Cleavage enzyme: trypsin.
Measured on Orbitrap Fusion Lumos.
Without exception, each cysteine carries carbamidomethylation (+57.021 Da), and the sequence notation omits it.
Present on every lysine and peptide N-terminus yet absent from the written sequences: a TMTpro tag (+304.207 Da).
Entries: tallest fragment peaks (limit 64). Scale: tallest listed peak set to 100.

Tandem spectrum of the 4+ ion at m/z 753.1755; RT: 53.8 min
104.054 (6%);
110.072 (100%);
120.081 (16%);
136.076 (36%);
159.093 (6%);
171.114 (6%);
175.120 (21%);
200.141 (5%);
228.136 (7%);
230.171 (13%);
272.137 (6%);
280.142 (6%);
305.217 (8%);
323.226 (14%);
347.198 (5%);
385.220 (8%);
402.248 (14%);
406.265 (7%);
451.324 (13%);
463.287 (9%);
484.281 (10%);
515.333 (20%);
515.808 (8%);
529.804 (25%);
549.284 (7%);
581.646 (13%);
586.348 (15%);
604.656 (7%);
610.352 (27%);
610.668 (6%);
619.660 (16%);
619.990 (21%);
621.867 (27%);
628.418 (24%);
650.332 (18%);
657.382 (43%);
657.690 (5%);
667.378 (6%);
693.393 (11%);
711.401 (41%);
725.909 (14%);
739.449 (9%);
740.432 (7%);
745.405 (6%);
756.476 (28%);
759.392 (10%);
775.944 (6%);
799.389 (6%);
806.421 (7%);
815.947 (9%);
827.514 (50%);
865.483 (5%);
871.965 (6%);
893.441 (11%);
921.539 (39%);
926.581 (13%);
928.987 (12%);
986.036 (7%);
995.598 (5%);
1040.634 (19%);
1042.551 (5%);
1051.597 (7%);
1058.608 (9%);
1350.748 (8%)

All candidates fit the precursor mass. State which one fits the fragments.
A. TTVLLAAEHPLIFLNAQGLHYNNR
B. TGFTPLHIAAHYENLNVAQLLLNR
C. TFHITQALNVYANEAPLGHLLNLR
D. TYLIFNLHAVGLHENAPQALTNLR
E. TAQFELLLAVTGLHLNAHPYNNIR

B, sequence TGFTPLHIAAHYENLNVAQLLLNR. b and y ions matched to peaks: 3 for A, 25 for B, 5 for C, 3 for D and 3 for E.

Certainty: 0.99
Ions assigned:
Imm-H	110.072
Imm-F	120.081
Imm-Y	136.076
VA internal	171.114
y1	175.120
NL-CO internal	200.141
NL internal	228.136
y2-NH3	272.137
AAH internal	280.142
tag ion	305.217
y3-NH3	385.220
y3	402.248
b1	406.265
b2	463.287
b11+++	484.281
y4	515.333
b7++	529.804
b13+++	581.646
b8++	586.348
b3	610.352
b14+++	619.660
b14+++ isotope	619.990
b9++	621.867
y5	628.418
b10++	657.382
b4-H2O	693.393
b4	711.401
b11++	725.909
y6-NH3	739.449
y6	756.476
y7	827.514
b13++	871.965
b6	921.539
y8	926.581
b14++	928.987
y9	1040.634
b16++	1042.551
b7	1058.608